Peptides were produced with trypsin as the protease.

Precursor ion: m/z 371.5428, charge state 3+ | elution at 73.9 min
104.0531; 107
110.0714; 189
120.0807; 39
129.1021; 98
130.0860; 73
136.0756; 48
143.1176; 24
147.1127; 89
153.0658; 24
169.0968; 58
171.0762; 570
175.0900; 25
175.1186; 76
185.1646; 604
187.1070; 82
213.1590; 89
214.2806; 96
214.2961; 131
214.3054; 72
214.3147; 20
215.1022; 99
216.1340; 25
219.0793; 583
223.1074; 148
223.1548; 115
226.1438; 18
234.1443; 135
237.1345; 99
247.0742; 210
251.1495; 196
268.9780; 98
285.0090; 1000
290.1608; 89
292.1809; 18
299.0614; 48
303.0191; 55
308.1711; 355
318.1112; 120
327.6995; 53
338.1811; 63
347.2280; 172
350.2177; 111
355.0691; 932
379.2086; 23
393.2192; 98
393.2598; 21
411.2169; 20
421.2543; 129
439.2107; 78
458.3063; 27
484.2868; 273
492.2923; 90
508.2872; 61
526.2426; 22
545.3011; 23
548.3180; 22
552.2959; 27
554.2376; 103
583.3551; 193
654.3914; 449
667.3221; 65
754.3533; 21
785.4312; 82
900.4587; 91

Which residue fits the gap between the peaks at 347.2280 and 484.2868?
The interval measures 137.0588 and matches histidine (H), residue mass 137.0589.

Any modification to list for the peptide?
No reportable modification.

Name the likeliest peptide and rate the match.
LVDMAVHISK
Chance of being right: 99%

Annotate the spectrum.
M immonium 104.05, H immonium 110.07, y1-18 129.10, y1-17 130.09, y1 147.11, a2 185.16, b2 213.16, y2-18 216.13, y2 234.14, y5^2+ 292.18, internal-AVH 308.17, internal-DMA 318.11, y6^2+ 327.70, internal-HIS 338.18, y3 347.23, internal-VHI 350.22, y7^2+ 393.22, internal-AVHI 421.25, internal-MAVH 439.21, y4 484.29, y5 583.36, y6 654.39, y7 785.43, y8 900.46

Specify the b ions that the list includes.
b2.